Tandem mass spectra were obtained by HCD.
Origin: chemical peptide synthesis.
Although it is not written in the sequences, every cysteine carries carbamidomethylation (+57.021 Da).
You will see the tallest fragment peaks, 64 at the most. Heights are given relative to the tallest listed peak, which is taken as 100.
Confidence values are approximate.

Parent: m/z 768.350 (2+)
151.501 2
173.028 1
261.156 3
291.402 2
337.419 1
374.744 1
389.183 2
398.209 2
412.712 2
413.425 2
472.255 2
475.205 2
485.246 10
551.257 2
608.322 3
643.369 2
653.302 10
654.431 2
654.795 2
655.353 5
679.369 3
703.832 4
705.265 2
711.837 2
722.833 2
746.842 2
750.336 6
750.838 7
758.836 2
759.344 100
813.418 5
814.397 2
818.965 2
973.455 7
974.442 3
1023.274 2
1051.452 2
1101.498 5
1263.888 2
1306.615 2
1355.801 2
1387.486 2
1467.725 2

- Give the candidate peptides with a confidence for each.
  ETGFQCSAGISHNK (confidence 0.99)

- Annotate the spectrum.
  - 261.156: y2
- 398.209: y3
- 485.246: y4
- 551.257: y10^2
- 653.302: y12^2
- 655.353: y6
- 703.832: y13^2
- 705.265: b6-18
- 759.344: parent-18^2
- 813.418: y8
- 973.455: y9
- 1051.452: b10
- 1101.498: y10